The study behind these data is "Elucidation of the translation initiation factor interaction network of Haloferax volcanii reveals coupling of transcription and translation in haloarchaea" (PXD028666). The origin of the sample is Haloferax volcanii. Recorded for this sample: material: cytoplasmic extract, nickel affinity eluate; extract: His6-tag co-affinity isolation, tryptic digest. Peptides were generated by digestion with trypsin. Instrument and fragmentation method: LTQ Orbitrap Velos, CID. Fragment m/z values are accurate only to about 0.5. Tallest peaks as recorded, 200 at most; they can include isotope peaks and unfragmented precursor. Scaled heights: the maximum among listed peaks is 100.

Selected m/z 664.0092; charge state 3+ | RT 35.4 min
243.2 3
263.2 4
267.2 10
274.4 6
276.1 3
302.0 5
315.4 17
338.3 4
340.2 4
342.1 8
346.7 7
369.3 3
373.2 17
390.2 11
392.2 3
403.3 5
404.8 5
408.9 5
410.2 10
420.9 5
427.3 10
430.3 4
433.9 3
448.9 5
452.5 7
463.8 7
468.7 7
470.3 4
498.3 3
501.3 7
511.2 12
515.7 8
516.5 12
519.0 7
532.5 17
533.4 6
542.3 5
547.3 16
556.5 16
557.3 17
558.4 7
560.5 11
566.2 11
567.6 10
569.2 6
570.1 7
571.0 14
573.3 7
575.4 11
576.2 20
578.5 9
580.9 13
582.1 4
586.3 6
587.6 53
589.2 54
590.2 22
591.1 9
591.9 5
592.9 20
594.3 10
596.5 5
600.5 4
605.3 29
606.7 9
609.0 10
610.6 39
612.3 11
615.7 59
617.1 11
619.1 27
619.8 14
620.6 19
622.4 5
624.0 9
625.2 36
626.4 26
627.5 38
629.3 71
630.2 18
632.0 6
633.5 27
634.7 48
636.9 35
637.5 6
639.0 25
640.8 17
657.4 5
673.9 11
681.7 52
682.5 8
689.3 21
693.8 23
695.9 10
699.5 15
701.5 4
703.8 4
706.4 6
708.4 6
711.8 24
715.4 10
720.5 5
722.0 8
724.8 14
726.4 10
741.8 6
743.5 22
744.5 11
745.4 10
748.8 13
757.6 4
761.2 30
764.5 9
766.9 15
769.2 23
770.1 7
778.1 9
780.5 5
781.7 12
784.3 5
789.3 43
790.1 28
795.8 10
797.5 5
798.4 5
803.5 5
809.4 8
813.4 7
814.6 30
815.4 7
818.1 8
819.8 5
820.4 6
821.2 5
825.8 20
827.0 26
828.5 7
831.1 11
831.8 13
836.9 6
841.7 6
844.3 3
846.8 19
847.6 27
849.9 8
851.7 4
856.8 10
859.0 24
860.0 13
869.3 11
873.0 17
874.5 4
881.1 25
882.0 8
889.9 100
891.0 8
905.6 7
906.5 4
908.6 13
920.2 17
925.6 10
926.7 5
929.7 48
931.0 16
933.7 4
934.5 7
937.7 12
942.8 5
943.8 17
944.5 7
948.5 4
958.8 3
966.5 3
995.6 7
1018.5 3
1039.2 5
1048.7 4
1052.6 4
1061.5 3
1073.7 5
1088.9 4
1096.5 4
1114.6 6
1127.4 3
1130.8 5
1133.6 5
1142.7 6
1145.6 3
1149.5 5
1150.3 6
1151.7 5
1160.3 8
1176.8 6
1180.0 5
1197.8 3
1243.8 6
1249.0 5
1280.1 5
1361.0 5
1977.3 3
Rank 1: LVQIRHDGEQANPEEVR, confident, 99%
Molecular formula: C83H136N28O29; Calculated monoisotopic mass: 1989.0028 Da; Error: +1.5 ppm; Share of listed intensity explained: 25%; Bond coverage: 13 of 16; Order taken from the database: L1-V2, D7-E9
Assignments: 889.9 y15^2, 629.3 y5, 615.7 b11-H2O^2, 589.2 b10^2, 681.7 b12^2, 610.6 b5, 814.6 y7, 859.0 b15^2, 769.2 y13^2, 743.5 y6, 825.8 y14^2, 630.2 y5 13C, 315.4 y5^2, 532.5 y4, 908.6 b16^2, 612.3 y5-NH3, 744.5 y6 13C, 726.4 y6-NH3, 815.4 y7 13C, 1176.8 b10, 274.4 y2, 533.4 y4 13C, 622.4 y11^2, 403.3 y3, 1048.7 b9